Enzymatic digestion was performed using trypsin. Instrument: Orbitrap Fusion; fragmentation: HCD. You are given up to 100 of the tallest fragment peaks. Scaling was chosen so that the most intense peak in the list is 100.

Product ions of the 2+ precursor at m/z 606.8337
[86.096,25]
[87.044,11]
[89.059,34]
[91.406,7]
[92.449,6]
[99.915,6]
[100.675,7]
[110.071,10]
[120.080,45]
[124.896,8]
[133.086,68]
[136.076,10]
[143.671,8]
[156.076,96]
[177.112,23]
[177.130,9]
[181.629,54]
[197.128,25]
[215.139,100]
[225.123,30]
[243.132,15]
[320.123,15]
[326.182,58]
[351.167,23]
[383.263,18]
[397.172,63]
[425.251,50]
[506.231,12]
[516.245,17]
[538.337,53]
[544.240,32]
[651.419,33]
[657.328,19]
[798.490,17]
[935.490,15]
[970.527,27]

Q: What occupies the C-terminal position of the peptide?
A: Histidine (H)

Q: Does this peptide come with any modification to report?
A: No modifications to list.

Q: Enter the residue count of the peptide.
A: Number of residues: 11.

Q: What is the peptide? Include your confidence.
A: ELGDFLLVGIH
Confidence: 0.99

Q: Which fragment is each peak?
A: 156.076: y1+; 326.182: y3+; 425.251: y4+; 538.337: y5+; 651.419: y6+; 798.490: y7+; 970.527: y9+; 243.132: b2+; 225.123: b2-H2O+; 397.172: b4-H2O+; 544.240: b5-H2O+; 657.328: b6-H2O+; 215.139: a2+; 320.123: GDF internal; 383.263: LLVG internal; 86.096: imm(L/I); 110.071: imm(H); 120.080: imm(F)